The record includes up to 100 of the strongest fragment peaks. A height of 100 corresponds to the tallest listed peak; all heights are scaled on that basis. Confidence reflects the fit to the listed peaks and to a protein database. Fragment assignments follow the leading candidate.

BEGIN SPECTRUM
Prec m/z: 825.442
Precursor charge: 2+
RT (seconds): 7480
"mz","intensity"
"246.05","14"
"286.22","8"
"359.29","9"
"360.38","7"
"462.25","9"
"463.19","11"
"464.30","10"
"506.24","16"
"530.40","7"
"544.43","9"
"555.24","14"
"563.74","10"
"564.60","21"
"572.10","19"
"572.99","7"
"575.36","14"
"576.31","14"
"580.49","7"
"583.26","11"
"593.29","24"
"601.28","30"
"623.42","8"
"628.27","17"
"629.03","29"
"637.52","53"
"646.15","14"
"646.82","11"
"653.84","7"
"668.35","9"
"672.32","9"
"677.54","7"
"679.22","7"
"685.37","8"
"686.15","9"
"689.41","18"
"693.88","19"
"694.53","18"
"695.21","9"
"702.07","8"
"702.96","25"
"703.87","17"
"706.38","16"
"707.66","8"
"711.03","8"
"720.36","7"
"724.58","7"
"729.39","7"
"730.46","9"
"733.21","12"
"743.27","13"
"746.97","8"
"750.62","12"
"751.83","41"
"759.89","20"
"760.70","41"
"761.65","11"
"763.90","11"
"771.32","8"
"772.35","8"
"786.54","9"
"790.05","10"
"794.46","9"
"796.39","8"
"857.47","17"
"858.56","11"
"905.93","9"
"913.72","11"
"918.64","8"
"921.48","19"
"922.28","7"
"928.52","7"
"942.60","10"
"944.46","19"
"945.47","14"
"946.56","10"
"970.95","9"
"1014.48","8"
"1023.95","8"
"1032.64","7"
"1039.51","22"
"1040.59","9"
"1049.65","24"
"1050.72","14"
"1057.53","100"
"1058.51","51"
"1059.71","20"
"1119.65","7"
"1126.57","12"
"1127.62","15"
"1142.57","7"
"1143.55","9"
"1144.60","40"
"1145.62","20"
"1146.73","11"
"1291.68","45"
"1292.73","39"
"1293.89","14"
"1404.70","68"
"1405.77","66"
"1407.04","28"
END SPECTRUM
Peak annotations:
246.05: y2
359.29: y3
506.24: y4
593.29: y5
706.38: y6
921.48: y8
1049.65: y9
286.22: b3
601.28: b6
729.39: b7
857.47: b8
944.46: b9
1057.53: b10
1144.60: b11
1291.68: b12
1404.70: b13
689.41: y6-17
1032.64: y9-17
583.26: b6-18
1039.51: b10-18
1126.57: b11-18
1127.62: b11-17
858.56: b8 iso1
945.47: b9 iso1
1040.59: b10-18 iso1
1050.72: y9 iso1
1058.51: b10 iso1
1292.73: b12 iso1
1405.77: b13 iso1
Candidate sequences:
1. DAVDSLKQSLSFINL - 0.99
PTMs: none
Monoisotopic mass: 1648.8672 Da
Intensity explained: 45%
Backbone bonds with an ion: 9 of 14
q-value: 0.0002
Protein: Probable sulfite reductase [NADPH] flavoprotein component (SPCC584.01c, Q09878)
Location: 540-554
Taxon: Schizosaccharomyces pombe
Order not shown by the fragments: D1-V3, D4-L6, N14-L15

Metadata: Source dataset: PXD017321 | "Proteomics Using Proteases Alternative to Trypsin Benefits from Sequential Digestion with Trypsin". Organism(s): Schizosaccharomyces pombe OY26. Experimental condition: strain: oy26; material: whole cell lysate; extract: in-gel digest with AspN. Peptides were produced with Asp-N as the protease. Which instrument and fragmentation? LTQ Orbitrap Elite and CID. Expect fragment mass errors of up to 0.5 m/z.